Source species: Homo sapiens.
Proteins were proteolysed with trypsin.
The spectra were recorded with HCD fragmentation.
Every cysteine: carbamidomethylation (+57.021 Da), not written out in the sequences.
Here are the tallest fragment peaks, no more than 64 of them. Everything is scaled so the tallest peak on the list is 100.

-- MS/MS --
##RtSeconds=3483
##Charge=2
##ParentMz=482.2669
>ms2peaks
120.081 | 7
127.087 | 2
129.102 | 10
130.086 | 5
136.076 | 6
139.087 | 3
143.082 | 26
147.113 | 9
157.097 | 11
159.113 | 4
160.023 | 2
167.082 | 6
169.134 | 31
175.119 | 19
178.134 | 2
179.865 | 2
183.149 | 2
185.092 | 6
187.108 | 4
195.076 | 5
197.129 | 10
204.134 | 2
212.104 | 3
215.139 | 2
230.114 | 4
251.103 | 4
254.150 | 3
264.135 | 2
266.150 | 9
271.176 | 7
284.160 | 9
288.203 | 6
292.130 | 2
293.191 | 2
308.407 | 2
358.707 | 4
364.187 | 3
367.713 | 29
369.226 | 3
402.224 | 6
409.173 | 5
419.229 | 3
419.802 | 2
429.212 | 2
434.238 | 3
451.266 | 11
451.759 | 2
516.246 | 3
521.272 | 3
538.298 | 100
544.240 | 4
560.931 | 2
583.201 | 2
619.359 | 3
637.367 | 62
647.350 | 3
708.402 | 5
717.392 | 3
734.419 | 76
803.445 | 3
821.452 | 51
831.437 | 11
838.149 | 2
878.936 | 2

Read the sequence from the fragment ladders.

Precursor m/z = 482.2669, charge = 2+, neutral mass = 962.519 Da.

y ions in order from the C-terminus, measured from water plus a proton (19.018):
y1 175.119: +156.101 = R
y2 288.203: +113.084 = L/I
y3 451.266: +163.063 = Y
y4 538.298: +87.032 = S
y5 637.367: +99.069 = V
y6 734.419: +97.052 = P
y7 821.452: +87.033 = S
Step from the final y ion to the whole peptide (MH+): 142.07 = a gap consistent with A + A

Reading the b ions from the N-terminus, with a proton (1.007) as the start:
b 143.082: +142.075 = a gap consistent with A + A
b 230.114: +87.032 = S

These steps get as far as <142.075>SPVSYLR, leaving the gaps open. Read L as L or I.

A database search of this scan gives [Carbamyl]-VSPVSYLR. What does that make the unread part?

142.075: [Carbamyl]-V, 142.074 by calculation
The peptide's calculated mass is 962.519 Da.

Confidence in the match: high, 99%
Ions assigned:
  175.12 y1
  288.20 y2
  451.27 y3
  538.30 y4
  637.37 y5
  734.42 y6
  367.71 y6++
  821.45 y7
  143.08 b1
  230.11 b2
  271.18 y2-NH3
  434.24 y3-NH3
  521.27 y4-NH3
  619.36 y5-H2O
  717.39 y6-NH3
  358.71 y6-H2O++
  803.45 y7-H2O
  402.22 y7-H2O++
  212.10 b2-H2O
  157.10 int(SP-CO)
  159.11 int(VS-CO)
  167.08 int(SP-H2O)
  169.13 int(PV-CO)
  185.09 int(SP)
  187.11 int(VS)
  197.13 int(PV)
  251.10 int(SY)
  266.15 int(SPV-H2O)
  284.16 int(SPV)
  364.19 int(SYL)
  136.08 imm(Y)